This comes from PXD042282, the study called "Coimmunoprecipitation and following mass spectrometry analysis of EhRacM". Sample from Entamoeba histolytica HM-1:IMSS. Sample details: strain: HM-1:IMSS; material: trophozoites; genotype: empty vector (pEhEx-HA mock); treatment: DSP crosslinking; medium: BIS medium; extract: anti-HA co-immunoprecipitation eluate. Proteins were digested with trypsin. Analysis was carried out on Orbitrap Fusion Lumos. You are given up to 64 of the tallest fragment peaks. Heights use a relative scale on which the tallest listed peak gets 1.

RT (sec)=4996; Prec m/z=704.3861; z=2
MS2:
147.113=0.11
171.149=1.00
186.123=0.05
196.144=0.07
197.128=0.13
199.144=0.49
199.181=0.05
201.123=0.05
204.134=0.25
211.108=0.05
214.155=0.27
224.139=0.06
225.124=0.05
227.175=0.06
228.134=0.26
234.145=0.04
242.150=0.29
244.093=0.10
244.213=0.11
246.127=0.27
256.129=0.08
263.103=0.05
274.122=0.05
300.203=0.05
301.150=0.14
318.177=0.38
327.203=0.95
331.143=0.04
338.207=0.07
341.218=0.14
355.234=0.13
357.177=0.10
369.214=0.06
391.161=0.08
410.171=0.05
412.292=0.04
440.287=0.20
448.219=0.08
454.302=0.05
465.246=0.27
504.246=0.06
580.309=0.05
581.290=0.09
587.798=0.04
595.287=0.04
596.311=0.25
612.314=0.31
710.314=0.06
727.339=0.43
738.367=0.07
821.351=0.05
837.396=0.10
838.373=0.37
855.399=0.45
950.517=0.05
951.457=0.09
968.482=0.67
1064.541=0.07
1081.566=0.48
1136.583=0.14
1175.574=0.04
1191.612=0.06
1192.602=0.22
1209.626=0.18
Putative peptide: VVQLLQDFFNGK
Estimated probability: 0.99
Modifications: none; Precursor error: +1.3 ppm; Share of listed intensity explained: 85%; Bonds covered: 10 of 11; Neutral mass: 1406.758 Da
Peak annotations:
147.113 → y(1)
171.149 → a(2)
186.123 → y(2)-H2O
199.144 → b(2)
199.181 → int LL-CO
204.134 → y(2)
214.155 → int QL-CO
227.175 → int LL
228.134 → int VQ
242.150 → int QL
244.093 → int QD
263.103 → int DF
301.150 → y(3)-NH3
318.177 → y(3)
327.203 → b(3)
341.218 → int VQL
355.234 → int QLL
357.177 → int LQD
391.161 → int QDF
410.171 → int DFF
412.292 → a(4)
440.287 → b(4)
448.219 → y(4)-NH3
454.302 → int VQLL
465.246 → y(4)
504.246 → int LQDF
595.287 → y(5)-NH3
596.311 → y(10)-H2O++
612.314 → y(5)
710.314 → y(6)-NH3
727.339 → y(6)
837.396 → y(7)-H2O
838.373 → y(7)-NH3
855.399 → y(7)
951.457 → y(8)-NH3
968.482 → y(8)
1064.541 → y(9)-NH3
1081.566 → y(9)
1191.612 → y(10)-H2O
1192.602 → y(10)-NH3
1209.626 → y(10)